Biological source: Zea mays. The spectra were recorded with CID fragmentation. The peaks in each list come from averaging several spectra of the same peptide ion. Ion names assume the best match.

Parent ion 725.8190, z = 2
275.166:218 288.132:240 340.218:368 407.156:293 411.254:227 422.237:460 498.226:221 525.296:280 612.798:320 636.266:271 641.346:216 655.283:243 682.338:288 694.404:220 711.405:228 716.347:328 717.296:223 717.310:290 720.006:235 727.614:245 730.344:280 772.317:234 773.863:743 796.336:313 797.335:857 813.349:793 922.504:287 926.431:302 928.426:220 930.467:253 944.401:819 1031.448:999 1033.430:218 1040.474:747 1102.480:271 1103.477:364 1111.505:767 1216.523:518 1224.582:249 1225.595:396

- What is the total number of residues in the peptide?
  Residue count: 12.

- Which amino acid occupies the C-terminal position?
  Lysine (K)

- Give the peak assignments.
  - y2 +QK, 275.17
- y3 +F, 422.24
- y5 +EM, 682.34
- y6 +D, 797.34
- y7 +F, 944.40
- y8 +S, 1031.45
- y9 +A, 1102.48
- y10 +N, 1216.52
- y7-H2O, 926.43
- b6-H2O, 636.27
- parent-NH3++, 717.31
- y9 isotope, 1103.48

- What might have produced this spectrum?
  #1 SFNASFDEMFQK (99%)

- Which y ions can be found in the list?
  y2, y3, y5, y6, y7, y8, y9 and y10.

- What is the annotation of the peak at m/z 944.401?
  Assignment for m/z 944.401: y7, i.e. the last 7 residues (FDEMFQK), charge 1+.

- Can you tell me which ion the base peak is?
  m/z 1031.448 corresponds to y8, i.e. the last 8 residues (SFDEMFQK), charge 1+.